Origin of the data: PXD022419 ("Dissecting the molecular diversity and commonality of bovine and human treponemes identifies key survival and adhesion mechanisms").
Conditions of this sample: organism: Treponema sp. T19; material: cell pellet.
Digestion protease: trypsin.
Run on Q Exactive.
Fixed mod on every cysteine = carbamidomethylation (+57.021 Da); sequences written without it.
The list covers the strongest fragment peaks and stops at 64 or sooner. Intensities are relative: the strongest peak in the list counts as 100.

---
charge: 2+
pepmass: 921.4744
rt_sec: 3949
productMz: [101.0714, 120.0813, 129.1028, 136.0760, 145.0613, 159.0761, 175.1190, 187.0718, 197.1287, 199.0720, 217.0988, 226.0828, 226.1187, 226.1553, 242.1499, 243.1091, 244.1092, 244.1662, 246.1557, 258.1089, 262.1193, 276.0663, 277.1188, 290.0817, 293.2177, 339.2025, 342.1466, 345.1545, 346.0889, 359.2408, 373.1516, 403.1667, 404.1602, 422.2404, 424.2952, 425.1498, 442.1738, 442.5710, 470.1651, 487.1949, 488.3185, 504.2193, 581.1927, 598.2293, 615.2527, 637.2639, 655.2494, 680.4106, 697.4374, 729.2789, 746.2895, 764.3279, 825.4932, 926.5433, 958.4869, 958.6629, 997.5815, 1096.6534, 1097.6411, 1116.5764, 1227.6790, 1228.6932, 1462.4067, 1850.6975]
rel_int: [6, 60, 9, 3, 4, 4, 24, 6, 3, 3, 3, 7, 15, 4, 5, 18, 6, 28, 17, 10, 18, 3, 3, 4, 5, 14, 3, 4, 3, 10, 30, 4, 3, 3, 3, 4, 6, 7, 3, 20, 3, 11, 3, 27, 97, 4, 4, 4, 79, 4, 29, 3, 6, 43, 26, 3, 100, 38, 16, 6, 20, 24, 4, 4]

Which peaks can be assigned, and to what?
{"y1+": 175.1190, "y2+": 246.1557, "y3+": 359.2408, "y6+": 697.4374, "y7+": 825.4932, "y8+": 926.5433, "y9+": 997.5815, "y10+": 1096.6534, "y11+": 1227.6790, "b2+": 226.0828, "b3+": 373.1516, "b4+": 487.1949, "b5+": 615.2527, "b6+": 746.2895, "y6-NH3+": 680.4106, "b4-NH3+": 470.1651, "b5-NH3+": 598.2293, "a3+": 345.1545, "internal QP": 226.1187, "internal QL": 242.1499, "internal NQ": 243.1091, "internal NF": 262.1193, "internal PQL": 339.2025, "internal NFNQ": 504.2193, "immonium Q": 101.0714, "immonium F": 120.0813}

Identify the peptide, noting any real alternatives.
(pyro)-QNFNQMVATQPQLIAR [99%]